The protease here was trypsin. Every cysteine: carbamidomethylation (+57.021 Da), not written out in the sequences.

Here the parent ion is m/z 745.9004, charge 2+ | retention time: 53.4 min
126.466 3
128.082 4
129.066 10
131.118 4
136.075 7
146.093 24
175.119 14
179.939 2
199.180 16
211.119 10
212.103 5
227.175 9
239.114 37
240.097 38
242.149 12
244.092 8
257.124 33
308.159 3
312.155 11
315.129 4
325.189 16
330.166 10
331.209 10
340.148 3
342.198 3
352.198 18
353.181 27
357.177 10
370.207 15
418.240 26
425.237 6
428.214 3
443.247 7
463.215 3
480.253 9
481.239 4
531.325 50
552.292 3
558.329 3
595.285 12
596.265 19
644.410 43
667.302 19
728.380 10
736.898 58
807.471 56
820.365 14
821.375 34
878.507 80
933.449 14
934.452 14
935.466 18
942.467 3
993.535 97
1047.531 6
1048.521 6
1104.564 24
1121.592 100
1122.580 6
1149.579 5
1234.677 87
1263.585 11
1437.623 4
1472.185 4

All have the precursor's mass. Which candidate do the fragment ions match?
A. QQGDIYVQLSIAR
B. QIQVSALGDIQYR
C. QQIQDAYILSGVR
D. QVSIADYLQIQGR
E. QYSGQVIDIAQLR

Option C: QQIQDAYILSGVR.

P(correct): 0.99
Fragment ions: y10 at 1121.592, y9 at 993.535, y11 at 1234.677, y8 at 878.507, precursor-H2O++ at 736.898, y7 at 807.471, y5 at 531.325, y6 at 644.410, b2-NH3 at 240.097, b2-H2O at 239.114, b2 at 257.124, b3-NH3 at 353.181, y4 at 418.240, y10-NH3 at 1104.564, b5-NH3 at 596.265, b6-NH3 at 667.302, b3-H2O at 352.198, internal IL-CO at 199.180, b3 at 370.207, y1 at 175.119, b5-H2O at 595.285, internal QI at 242.149, y3 at 331.209, internal IQD at 357.177, b4-H2O at 480.253, internal IL at 227.175, internal QD at 244.092, imm. Y at 136.075, internal QDA at 315.129, b4-NH3 at 481.239, internal IQDA at 428.214, b8-H2O at 942.467, y10-H2O++ at 552.292, internal DAYI at 463.215